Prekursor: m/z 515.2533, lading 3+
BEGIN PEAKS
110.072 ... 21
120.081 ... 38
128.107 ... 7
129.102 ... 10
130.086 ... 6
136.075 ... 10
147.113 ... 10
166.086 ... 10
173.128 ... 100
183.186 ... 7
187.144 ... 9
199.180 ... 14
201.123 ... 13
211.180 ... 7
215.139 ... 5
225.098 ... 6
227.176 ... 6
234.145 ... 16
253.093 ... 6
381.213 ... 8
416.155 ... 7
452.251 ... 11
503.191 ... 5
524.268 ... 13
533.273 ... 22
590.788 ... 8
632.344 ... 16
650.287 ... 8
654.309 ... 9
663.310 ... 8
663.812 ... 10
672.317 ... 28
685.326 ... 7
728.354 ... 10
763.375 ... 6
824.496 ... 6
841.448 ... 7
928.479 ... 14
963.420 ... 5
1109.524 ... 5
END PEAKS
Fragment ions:
- 110.072: imm H
- 120.081: imm F
- 129.102: y_1-H2O+
- 130.086: y_1-NH3+
- 136.075: imm Y
- 147.113: y_1+
- 173.128: a_2+
- 201.123: b_2+
- 225.098: int. HS
- 234.145: y_2+
- 253.093: int. DH
- 381.213: y_3+
- 416.155: int. YDH
- 452.251: y_4+
- 503.191: int. YDHS
- 524.268: y_9-H2O++
- 533.273: y_9++
- 590.788: y_10++
- 663.310: y_11-H2O++
- 663.812: y_11-NH3++
- 672.317: y_11++
- 728.354: y_6+
- 841.448: y_7+
- 928.479: y_8+
Top hit: SIYDHSIFEAFSK [99%]
Mods: none | Formula: C72H102N16O22 | Backbone bonds with an ion: 10 of 12 | Measured neutral mass: 1542.738 Da

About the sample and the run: Organism of origin: Homo sapiens. Sample details: material: peripheral blood mononuclear cell nuclear extract; treatment: none (nuclear proteome); extract: nuclear extract, FASP digest; method: label-free, SAX fractionation; fraction: SAX pH 4. Fragmentation = HCD.